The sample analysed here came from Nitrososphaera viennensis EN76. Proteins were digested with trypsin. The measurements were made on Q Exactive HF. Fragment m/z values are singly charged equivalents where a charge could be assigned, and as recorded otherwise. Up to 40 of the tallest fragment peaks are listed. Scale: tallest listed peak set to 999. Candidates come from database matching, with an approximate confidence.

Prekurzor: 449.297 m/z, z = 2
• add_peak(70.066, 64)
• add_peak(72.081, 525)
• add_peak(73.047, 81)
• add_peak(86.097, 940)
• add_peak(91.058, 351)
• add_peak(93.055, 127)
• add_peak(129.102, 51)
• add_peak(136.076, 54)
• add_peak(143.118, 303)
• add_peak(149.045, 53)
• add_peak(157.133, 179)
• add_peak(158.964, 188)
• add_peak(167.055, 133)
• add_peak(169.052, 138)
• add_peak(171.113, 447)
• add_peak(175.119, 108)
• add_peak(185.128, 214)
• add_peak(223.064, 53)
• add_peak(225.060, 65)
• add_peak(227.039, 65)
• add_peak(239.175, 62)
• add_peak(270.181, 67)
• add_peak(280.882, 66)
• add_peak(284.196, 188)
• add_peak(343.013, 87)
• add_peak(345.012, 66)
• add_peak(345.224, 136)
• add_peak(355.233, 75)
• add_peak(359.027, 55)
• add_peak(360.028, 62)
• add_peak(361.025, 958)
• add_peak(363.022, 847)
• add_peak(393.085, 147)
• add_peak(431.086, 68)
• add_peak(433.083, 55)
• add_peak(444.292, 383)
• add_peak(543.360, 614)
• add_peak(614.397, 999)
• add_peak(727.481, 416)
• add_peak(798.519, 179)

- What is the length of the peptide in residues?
  Residues: 9.

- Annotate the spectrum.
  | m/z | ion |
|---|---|
| 175.119 | y1 +R |
| 345.224 | y3 +VA |
| 444.292 | y4 +V |
| 543.360 | y5 +V |
| 614.397 | y6 +A |
| 727.481 | y7 +I |
| 798.519 | y8 +A |
| 171.113 | b2 +VA |
| 284.196 | b3 +I |
| 355.233 | b4 +A |
| 143.118 | a2 |
| 157.133 | AI-CO internal |
| 185.128 | AI internal |
| 270.181 | AVV internal |
| 72.081 | imm(V) |
| 86.097 | imm(L/I) |

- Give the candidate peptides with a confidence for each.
  VAIAVVVAR
P(correct): 99%

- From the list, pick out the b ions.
  b2, b3 and b4.

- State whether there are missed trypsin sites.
  The peptide contains none.

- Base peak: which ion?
  The ion observed at m/z 614.397 is y6. It represents the last 6 residues (AVVVAR), charge 1+.

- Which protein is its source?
  Uncharacterized protein (NVIE_006430, A0A060HNT0), residues 225 to 233.